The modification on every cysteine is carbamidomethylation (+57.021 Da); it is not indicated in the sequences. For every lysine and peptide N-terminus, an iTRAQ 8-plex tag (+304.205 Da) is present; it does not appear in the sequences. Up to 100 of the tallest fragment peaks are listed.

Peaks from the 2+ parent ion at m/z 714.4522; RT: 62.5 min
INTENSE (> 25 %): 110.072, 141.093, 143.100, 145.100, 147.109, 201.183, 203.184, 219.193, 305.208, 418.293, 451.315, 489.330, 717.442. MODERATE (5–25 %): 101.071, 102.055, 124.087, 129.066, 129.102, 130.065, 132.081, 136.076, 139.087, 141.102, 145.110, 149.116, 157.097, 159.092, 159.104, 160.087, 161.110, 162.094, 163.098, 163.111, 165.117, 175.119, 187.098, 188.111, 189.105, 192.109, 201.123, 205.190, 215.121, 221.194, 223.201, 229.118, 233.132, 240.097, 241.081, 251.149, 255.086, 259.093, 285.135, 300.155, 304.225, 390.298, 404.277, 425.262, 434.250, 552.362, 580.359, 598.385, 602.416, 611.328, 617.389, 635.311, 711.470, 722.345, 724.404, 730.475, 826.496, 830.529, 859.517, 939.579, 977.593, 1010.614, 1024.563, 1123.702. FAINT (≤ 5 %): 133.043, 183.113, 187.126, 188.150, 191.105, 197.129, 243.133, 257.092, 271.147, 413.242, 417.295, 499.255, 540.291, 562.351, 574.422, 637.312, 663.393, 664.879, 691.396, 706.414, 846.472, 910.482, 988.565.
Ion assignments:
451.315  y1
598.385  y2
711.470  y3
826.496  y4
939.579  y5
1010.614  y6
418.293  b1
489.330  b2
602.416  b3
717.442  b4
830.529  b5
977.593  b6
390.298  a1
574.422  a3
300.155  internal-AID
Assignment: IAIDLFK
Estimated confidence: 99%
Modifications: only the fixed ones; Calculated monoisotopic mass: 1426.9009 Da; Precursor mass error: -7.7 ppm; Explained intensity: 26%; Cleavages seen: 6 of 6; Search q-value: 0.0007; Protein match: Heparin cofactor 2 (SERPIND1, P05546); Taxon: Homo sapiens; Observed mass: 1426.890 Da
Likely co-fragmented peptide: IAQLEEQLDNETK (3+, m/z 713.73): y2 552.362, b3 617.389, b4 730.475, b5 859.517, b6 988.565

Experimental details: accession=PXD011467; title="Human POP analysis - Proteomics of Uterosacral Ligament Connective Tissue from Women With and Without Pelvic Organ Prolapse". Source species: Homo sapiens. Tissue ground in liquid nitrogen, extracted in SDS/DTT/Tris buffer at 95 °C with sonication, tryptic digestion, iTRAQ labelling, LC-MS/MS on a Q Exactive. Sample conditions: material: uterosacral ligament connective tissue. Protein digestion was performed with trypsin. Run on Q Exactive.